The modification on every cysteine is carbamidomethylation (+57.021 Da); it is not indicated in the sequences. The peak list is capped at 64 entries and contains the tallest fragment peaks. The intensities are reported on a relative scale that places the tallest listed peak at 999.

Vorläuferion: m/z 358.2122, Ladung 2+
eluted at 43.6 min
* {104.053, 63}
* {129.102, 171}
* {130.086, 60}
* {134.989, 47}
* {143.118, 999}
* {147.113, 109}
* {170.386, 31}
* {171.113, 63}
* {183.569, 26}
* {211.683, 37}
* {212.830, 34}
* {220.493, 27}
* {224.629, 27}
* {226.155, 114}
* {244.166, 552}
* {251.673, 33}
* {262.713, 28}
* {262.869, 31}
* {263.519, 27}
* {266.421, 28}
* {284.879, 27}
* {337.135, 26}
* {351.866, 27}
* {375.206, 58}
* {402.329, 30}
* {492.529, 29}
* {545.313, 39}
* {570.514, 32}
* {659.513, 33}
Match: GIGIMPK
Assignment confidence: 95%
Lower-ranked matches: none found
PTMs: none; Error: +0.0 ppm; Bond coverage: 4 of 6; Residues whose order the peaks leave open: G1-I2, G3-I4
Peak annotations: 147.113 [y1]; 244.166 [y2]; 375.206 [y3]; 545.313 [y5]; 171.113 [b2]; 129.102 [y1-18]; 130.086 [y1-17]; 226.155 [y2-18]; 143.118 [a2]; 104.053 [Imm-M]

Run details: Sample source (organism): Mus musculus. Conditions of this sample: fraction: SAX fraction pH 11. Peptides were produced with trypsin as the protease. Which fragmentation method? HCD.